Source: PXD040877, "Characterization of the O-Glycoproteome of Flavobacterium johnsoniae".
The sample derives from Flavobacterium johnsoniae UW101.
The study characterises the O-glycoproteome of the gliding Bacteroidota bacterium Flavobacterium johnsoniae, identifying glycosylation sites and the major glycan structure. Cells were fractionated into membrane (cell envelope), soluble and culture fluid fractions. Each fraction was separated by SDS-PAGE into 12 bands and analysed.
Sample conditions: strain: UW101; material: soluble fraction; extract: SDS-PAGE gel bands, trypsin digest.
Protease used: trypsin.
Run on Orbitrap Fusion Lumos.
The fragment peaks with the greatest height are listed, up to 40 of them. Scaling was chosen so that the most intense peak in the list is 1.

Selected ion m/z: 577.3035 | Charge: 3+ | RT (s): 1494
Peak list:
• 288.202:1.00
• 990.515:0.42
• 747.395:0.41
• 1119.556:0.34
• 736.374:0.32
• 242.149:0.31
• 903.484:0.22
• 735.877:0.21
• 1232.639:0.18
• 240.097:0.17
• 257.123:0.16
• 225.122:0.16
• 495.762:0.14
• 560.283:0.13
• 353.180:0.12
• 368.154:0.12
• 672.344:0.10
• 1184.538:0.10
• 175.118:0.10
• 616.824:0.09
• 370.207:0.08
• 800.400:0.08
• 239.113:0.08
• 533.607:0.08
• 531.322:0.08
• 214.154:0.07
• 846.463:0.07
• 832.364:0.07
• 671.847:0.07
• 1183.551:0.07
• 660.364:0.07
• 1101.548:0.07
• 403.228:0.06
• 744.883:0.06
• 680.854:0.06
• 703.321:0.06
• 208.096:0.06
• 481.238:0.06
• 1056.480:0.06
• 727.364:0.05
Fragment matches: 175.12 (y1), 288.20 (y2), 403.23 (y3), 531.32 (y4), 660.36 (y5), 747.40 (y6), 846.46 (y7), 903.48 (y8), 990.52 (y9), 495.76 (y9²⁺), 1119.56 (y10), 560.28 (y10²⁺), 1232.64 (y11), 616.82 (y11²⁺), 680.85 (y12²⁺), 744.88 (y13²⁺), 242.15 (b2), 370.21 (b3), 1101.55 (y10-H2O), 671.85 (y12-H2O²⁺), 672.34 (y12-NH3²⁺), 735.88 (y13-H2O²⁺), 736.37 (y13-NH3²⁺), 800.40 (y14-NH3²⁺), 225.12 (b2-NH3), 353.18 (b3-NH3), 481.24 (b4-NH3), 214.15 (a2), 257.12 (QQ internal)
Shortlist: {"LQQQIESGVSEKDIR": "confident"}
Modifications: none
Calculated monoisotopic mass: 1728.9006 Da
Error: -6.9 ppm
Matched intensity: 85%
Backbone bonds with an ion: 13 of 14
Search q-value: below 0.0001
Protein match: Uncharacterized conserved protein UCP016719 (Fjoh_4816, A5FAF7)
Organism: Flavobacterium johnsoniae
Precursor neutral mass: 1728.889 Da
Residues the ladder does not order: L1-Q2